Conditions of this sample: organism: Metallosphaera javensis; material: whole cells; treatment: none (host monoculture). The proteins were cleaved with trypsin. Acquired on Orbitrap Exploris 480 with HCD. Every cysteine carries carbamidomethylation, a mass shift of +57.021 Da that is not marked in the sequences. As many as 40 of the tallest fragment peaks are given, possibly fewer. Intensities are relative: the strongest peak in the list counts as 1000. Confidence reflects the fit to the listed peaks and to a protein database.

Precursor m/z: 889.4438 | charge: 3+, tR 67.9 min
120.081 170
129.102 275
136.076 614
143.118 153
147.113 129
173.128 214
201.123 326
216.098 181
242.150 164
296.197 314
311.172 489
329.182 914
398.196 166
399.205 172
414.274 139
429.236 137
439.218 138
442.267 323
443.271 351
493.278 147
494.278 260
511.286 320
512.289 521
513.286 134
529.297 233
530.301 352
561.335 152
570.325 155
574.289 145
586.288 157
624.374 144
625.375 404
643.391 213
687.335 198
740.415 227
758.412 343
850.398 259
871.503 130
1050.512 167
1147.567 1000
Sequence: DKVNIGLGIQGGM(+15.99)GYPSIYTFYEK, 90%
Chemical formula: C122H184N28O37S; Calculated monoisotopic mass: 2665.3098 Da; Mass error: -0.1 ppm; Explained intensity: 34%; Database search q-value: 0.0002; Measured neutral mass: 2665.310 Da
Ion assignments: 147.11 [y1]; 439.22 [y3]; 586.29 [y4]; 687.34 [y5]; 850.40 [y6]; 1050.51 [y8]; 1147.57 [y9]; 574.29 [y9(2+)]; 570.33 [b5]; 129.10 [y1-H2O]; 511.29 [b10-NH3(2+)]; 120.08 [Imm-F]; 136.08 [Imm-Y]